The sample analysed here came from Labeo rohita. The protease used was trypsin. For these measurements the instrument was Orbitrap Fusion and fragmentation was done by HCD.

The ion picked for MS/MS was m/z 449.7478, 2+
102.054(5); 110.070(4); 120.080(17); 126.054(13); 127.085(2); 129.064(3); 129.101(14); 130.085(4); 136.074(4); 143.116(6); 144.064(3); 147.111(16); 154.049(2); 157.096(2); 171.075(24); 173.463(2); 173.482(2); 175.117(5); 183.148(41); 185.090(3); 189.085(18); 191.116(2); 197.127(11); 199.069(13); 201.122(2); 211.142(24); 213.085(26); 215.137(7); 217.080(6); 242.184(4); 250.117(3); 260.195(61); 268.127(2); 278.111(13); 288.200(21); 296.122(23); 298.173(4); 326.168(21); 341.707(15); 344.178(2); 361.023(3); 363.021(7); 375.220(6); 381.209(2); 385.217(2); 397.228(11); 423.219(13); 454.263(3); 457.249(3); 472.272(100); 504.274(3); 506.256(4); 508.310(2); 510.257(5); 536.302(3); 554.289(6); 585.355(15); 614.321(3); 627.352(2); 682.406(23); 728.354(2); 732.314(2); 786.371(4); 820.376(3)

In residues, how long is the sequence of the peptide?
The peptide has 8 residues.

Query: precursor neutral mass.
Computed: 897.481 Da. Method: (m/z − 1.00728) × 2.

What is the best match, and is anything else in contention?
1. ESPLPDIK	99%

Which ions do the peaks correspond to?
102.054 = a1 | 129.101 = y1-H2O | 130.085 = y1-NH3 | 147.111 = y1 | 157.096 = int. SP-CO | 183.148 = int. PL-CO | 185.090 = int. SP | 189.085 = a2 | 199.069 = b2-H2O | 211.142 = int. PL | 213.085 = int. PD | 217.080 = b2 | 242.184 = y2-H2O | 260.195 = y2 | 296.122 = b3-H2O | 298.173 = int. SPL | 326.168 = int. LPD | 341.707 = y6++ | 375.220 = y3 | 423.219 = int. PLPD | 454.263 = y4-H2O | 472.272 = y4 | 506.256 = b5-H2O | 536.302 = int. PLPDI | 585.355 = y5 | 682.406 = y6

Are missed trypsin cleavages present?
It has none.

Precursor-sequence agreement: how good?
m/z calculated: 449.7477. Resulting error: +0.3 ppm.

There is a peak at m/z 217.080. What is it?
The signal at m/z 217.080 corresponds to b2, namely the first 2 residues (ES), charge 1+.

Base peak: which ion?
At m/z 472.272: y4, corresponding to the last 4 residues (PDIK), charge 1+.